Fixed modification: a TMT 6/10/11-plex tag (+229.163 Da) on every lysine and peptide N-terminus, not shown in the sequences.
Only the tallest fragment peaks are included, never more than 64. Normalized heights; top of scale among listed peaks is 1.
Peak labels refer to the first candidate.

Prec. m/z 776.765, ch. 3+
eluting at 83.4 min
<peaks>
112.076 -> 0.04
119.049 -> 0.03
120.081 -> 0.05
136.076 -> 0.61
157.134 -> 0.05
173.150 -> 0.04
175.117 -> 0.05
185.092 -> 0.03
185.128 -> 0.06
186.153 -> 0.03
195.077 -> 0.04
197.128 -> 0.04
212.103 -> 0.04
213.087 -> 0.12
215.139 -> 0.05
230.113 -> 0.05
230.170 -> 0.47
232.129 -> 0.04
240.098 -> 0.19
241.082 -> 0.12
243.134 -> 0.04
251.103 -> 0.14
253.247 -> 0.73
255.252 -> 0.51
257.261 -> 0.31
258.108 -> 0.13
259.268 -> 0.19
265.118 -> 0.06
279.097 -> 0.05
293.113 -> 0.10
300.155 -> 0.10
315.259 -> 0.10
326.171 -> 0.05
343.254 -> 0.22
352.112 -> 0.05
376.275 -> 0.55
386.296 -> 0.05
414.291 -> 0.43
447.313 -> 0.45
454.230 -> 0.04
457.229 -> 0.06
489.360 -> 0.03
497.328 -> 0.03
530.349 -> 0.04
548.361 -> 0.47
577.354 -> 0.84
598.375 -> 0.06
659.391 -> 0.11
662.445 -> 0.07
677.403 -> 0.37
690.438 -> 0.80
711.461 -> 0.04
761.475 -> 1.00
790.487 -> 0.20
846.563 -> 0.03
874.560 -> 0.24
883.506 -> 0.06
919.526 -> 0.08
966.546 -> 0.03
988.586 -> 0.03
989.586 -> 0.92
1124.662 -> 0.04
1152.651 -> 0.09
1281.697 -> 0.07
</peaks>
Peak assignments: 376.275 is y1 | 447.313 is y2 | 548.361 is y3 | 677.403 is y4 | 790.487 is y5 | 919.526 is y6 | 343.254 is b1 | 414.291 is b2 | 577.354 is b3 | 690.438 is b4 | 761.475 is b5 | 874.560 is b6 | 989.586 is b7 | 1152.651 is b8 | 1281.697 is b9 | 530.349 is y3-H2O | 659.391 is y4-H2O | 315.259 is a1 | 386.296 is a2 | 662.445 is a4 | 846.563 is a6 | 1124.662 is a8 | 157.134 is internal-IA-CO | 185.128 is internal-IA | 215.139 is internal-EL-CO | 230.113 is internal-EQ-CO | 240.098 is internal-EQ-H2O | 243.134 is internal-EL | 251.103 is internal-DY-CO | 258.108 is internal-EQ | 265.118 is internal-YE-CO | 279.097 is internal-DY | 293.113 is internal-YE | 300.155 is internal-ALD | 136.076 is imm Y | 230.170 is cleaved tag
Sequence: LAYIALDYEQELETAK (secure, 99%)
Mods: only the fixed ones | Chemical formula: C101[13C]8H172N20[15N]2O33 | Calculated mass: 2327.2666 Da | Share of listed intensity explained: 76% | Backbone bonds with an ion: 15 of 15 | Measured neutral mass: 2327.273 Da | Stretches of unproven order: none

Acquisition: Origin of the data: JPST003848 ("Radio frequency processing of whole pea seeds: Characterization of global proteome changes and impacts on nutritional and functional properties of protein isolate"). The sample under study is from Lathyrus oleraceus subsp. oleraceus. Recorded for this sample: material: seed protein isolate. Proteins were digested with trypsin. The spectra were recorded on Q Exactive.